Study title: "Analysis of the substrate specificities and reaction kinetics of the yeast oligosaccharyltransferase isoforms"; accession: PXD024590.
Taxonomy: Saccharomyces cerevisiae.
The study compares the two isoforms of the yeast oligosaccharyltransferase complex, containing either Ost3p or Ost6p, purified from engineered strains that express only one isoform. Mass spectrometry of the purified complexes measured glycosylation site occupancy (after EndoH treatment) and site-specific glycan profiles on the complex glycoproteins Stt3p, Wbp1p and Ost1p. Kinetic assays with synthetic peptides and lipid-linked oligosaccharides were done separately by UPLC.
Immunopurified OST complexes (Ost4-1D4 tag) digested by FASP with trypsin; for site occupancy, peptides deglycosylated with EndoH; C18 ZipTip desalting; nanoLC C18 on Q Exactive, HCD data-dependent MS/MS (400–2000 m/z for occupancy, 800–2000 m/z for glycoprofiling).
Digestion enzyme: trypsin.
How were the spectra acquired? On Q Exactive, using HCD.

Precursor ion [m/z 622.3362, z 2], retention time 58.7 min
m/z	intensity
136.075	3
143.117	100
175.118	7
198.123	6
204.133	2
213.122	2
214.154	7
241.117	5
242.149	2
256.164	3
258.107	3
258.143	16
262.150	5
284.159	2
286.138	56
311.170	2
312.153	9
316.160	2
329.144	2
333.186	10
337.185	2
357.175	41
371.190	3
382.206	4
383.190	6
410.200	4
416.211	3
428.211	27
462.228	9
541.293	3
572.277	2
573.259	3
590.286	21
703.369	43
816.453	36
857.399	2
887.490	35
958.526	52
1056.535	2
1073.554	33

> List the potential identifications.
[+57.0215]-LDAALLQEASR (confidence 85%)

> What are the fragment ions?
* 175.118 = y1+
* 262.150 = y2+
* 333.186 = y3+
* 462.228 = y4+
* 590.286 = y5+
* 703.369 = y6+
* 816.453 = y7+
* 887.490 = y8+
* 958.526 = y9+
* 1073.554 = y10+
* 286.138 = b2+
* 357.175 = b3+
* 428.211 = b4+
* 541.293 = b5+
* 316.160 = y3-NH3+
* 572.277 = y5-H2O+
* 573.259 = y5-NH3+
* 1056.535 = y10-NH3+
* 410.200 = b4-H2O+
* 143.117 = a1+
* 258.143 = a2+
* 214.154 = int LQ-CO
* 242.149 = int LQ
* 256.164 = int AAL
* 258.107 = int QE
* 329.144 = int QEA
* 371.190 = int LQE

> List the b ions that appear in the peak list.
b2, b3, b4 and b5.

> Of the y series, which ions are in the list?
y1, y2, y3, y4, y5, y6, y7, y8, y9 and y10.

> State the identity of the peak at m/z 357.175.
The peak at m/z 357.175 is the ion b3+, which here means the first 3 residues (LDA), charge 1+.

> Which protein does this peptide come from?
Dolichyl-diphosphooligosaccharide--protein glycosyltransferase subunit SWP1 (SWP1, Q02795), residues 118 to 128.